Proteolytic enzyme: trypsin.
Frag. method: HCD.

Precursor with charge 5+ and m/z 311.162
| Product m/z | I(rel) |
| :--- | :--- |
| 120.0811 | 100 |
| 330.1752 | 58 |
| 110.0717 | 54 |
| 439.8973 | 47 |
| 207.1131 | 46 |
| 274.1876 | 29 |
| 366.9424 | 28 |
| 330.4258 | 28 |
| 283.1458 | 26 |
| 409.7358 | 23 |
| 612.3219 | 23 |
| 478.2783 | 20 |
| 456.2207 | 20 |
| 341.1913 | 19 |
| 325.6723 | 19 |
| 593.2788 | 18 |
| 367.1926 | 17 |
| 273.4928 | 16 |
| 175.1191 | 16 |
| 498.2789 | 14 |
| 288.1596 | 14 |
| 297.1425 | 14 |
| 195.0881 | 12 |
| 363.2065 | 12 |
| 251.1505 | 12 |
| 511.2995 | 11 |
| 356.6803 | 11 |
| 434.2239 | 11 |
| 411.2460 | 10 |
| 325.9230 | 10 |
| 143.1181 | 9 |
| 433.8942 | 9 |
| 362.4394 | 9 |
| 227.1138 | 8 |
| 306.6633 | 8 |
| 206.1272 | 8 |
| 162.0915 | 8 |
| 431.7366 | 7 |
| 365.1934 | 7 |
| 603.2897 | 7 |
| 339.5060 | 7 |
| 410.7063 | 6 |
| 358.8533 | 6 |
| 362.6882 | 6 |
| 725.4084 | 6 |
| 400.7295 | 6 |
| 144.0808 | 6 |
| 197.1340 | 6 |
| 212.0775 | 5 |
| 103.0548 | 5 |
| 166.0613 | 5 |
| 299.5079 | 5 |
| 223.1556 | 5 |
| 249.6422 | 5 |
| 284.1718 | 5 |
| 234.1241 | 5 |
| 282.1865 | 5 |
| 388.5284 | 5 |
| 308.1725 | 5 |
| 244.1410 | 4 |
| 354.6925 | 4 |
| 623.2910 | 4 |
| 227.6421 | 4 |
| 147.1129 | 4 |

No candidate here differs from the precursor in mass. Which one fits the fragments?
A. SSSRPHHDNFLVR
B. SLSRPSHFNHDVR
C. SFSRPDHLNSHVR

SFSRPDHLNSHVR (C). In terms of matched b and y ions, the counts are 2 for A, 4 for B and 14 for C.

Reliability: confident, 99%
Peak assignments:
ion	m/z
immonium H	110.0717
immonium F	120.0811
y1	175.1191
y3²⁺	206.1272
a2	207.1131
HL-CO internal	223.1556
SR internal	244.1410
y4²⁺	249.6422
HL internal	251.1505
y2	274.1876
y7³⁺	288.1596
y5²⁺	306.6633
SRP internal	341.1913
y6-NH3²⁺	354.6925
y9³⁺	358.8533
y6²⁺	363.2065
HLN internal	365.1934
y3	411.2460
y7²⁺	431.7366
y11³⁺	439.8973
SRPD internal	456.2207
y4	498.2789
y5	612.3219
y6	725.4084